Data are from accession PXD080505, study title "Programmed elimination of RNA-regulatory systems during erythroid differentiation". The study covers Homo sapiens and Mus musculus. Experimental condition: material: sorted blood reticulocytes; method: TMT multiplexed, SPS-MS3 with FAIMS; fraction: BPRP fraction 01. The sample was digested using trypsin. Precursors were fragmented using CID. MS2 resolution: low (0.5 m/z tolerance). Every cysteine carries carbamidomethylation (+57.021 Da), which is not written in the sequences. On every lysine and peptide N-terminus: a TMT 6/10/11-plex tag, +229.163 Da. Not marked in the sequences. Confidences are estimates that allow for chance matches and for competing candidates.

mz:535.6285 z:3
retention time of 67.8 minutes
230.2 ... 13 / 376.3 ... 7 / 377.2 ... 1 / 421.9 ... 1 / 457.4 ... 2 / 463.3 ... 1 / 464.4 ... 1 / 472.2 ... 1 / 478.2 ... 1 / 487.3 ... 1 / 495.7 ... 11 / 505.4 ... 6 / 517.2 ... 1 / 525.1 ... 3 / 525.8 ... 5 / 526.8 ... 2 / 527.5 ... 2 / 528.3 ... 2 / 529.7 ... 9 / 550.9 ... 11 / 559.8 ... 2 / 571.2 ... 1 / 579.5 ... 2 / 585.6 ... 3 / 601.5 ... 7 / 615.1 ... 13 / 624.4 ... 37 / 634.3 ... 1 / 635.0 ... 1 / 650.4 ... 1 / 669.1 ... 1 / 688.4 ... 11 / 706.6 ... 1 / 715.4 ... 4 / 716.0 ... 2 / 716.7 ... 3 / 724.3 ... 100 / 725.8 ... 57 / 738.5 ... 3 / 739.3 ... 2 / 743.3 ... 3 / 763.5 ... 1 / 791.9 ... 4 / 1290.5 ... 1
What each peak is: 376.3 (y1 +K), 505.4 (y2 +E), 615.1 (y8(2+)), 650.4 (b4), 763.5 (b5 +L), 550.9 (b7(2+) +WE[Cation:Na]), 529.7 (parent-18(3+))
Putative peptide: FSSVLWEEK with a sodium ion in place of a proton (+21.982 Da); the site is not settled, 40%